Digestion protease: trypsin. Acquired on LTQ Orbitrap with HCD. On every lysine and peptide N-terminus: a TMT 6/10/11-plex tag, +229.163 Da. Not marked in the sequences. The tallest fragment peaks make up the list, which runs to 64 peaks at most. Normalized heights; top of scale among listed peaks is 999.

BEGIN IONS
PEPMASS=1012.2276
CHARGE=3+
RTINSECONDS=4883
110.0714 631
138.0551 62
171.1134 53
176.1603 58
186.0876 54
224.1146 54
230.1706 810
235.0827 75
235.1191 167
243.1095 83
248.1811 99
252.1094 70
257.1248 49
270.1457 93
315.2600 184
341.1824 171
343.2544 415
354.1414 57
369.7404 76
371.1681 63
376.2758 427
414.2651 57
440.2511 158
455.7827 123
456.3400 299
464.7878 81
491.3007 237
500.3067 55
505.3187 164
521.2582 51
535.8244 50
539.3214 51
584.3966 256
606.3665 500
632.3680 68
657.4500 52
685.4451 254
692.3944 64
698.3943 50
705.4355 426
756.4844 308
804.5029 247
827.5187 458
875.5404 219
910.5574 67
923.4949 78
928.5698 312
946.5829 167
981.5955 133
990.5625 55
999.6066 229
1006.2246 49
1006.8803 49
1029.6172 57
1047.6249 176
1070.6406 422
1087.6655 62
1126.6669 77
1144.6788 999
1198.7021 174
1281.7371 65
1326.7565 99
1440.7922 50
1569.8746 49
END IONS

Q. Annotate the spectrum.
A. 1144.6788 is y(9), 230.1706 is whole tag, 110.0714 is immonium H, 606.3665 is y(3), 827.5187 is b(6), 376.2758 is y(1), 705.4355 is y(4), 1070.6406 is b(9), 343.2544 is b(1), 928.5698 is b(7), 756.4844 is b(5), 456.3400 is b(2), 584.3966 is b(3), 685.4451 is b(4), 804.5029 is y(5), 999.6066 is b(8), 875.5404 is y(6), 315.2600 is a(1), 1047.6249 is y(8), 1198.7021 is b(10), 341.1824 is PTAA internal, 235.1191 is HP internal, 946.5829 is y(7), 505.3187 is y(2), 440.2511 is PTAAV internal, 981.5955 is b(8)-H2O, 1326.7565 is b(11), 270.1457 is PTA internal, 243.1095 is QGG internal, 464.7878 is y(7)-H2O(2+), 1126.6669 is y(9)-H2O, 252.1094 is NH internal, 632.3680 is y(10)-H2O(2+), 910.5574 is b(7)-H2O, 1281.7371 is y(10), 371.1681 is QQGG internal, 1029.6172 is y(8)-H2O, 224.1146 is NH-CO internal, 186.0876 is QG internal, 171.1134 is AV internal, 657.4500 is a(4), 539.3214 is PTAAVV internal, 1440.7922 is b(13), 698.3943 is y(11)(2+), 1006.2246 is precursor-H2O(3+), 257.1248 is QQ internal

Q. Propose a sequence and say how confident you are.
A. LLQTAATAAQQGGQANHPTAAVVTEK
Match confidence: 99%
Other candidates: nothing close